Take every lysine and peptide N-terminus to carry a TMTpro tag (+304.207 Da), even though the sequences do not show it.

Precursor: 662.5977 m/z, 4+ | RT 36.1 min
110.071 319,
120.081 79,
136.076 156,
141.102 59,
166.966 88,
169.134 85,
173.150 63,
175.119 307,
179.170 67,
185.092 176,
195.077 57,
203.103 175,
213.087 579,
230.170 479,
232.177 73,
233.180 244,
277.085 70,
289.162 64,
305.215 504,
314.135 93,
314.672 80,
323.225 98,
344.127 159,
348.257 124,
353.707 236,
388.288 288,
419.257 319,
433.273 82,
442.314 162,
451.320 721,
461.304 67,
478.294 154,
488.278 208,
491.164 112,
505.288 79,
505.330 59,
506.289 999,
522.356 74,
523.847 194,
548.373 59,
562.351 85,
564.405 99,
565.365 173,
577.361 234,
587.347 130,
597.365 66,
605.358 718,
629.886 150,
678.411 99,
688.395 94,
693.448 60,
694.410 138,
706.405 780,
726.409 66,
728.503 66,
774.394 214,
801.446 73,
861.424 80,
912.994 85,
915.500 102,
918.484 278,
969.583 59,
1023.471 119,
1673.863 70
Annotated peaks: 451.320 (y1); 442.314 (y2^2); 523.847 (y3^2); 597.365 (y4^2); 726.409 (y6^2); 419.257 (b1); 506.289 (b2); 605.358 (b3); 706.405 (b4); 918.484 (b6); 565.365 (y4-CH4SO^2); 694.410 (y6-CH4SO^2); 488.278 (b2-H2O); 587.347 (b3-H2O); 688.395 (b4-H2O); 478.294 (a2); 577.361 (a3); 678.411 (a4); 185.092 (int PD-CO); 213.087 (int PD); 277.085 (int M[Oxidation]E); 314.135 (int TPD); 344.127 (int PDM); 491.164 (int PDMM[Oxidation]); 136.076 (imm Y); 305.215 (intact tag)
Best match: NSVTPDMM[Oxidation]EEM[Oxidation]YKK
Confidence: 0.55
Alternatives: NSVTPDM[Oxidation]MEEM[Oxidation]YKK (confidence 0.45)
Localization is not certain.
From protein: Large ribosomal subunit protein uL18 (RPL5, P46777); Residues: 229-242; Observed mass: 2646.362 Da

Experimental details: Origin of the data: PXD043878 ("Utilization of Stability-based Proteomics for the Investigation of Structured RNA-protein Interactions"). Organism(s): Homo sapiens. The sample: strain: LNCaP; material: nuclear lysate. Proteins were subjected to digestion with trypsin. Measured on Orbitrap Exploris 480 (HCD).